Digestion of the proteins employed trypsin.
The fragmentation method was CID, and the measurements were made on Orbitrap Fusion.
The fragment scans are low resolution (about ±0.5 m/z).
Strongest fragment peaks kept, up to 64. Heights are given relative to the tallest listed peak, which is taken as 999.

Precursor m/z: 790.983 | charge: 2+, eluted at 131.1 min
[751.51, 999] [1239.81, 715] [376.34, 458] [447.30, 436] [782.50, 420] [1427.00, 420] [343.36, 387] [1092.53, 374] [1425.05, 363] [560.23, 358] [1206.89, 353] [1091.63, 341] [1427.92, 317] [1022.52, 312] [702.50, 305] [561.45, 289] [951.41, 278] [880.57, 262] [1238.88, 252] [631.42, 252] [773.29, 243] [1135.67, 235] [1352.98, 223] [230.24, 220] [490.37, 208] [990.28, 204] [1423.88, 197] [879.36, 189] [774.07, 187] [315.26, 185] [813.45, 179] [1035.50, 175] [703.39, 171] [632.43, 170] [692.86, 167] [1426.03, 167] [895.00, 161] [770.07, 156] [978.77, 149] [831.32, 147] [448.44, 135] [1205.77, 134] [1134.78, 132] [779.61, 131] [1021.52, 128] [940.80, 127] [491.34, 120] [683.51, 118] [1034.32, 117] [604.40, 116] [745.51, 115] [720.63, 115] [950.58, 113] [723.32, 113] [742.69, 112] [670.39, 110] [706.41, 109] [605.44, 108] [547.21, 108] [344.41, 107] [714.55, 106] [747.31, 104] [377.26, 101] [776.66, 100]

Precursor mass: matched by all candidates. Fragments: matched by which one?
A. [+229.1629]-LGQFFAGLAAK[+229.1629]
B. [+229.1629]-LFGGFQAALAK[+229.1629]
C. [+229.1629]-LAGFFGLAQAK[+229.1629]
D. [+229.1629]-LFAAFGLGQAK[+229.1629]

B
The number of matched b and y ions is 9 for A, 18 for B, 6 for C and 12 for D.

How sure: 0.99
Identified fragments:
y1+	376.34
y2+	447.30
y4+	631.42
y5+	702.50
y9+	1091.63
y10+	1238.88
b1+	343.36
b2+	490.37
b4+	604.40
b5+	751.51
b7+	950.58
b8+	1021.52
b9+	1134.78
b10+	1205.77
a1+	315.26
y1+ isotope	377.26
y2+ isotope	448.44
y5+ isotope	703.39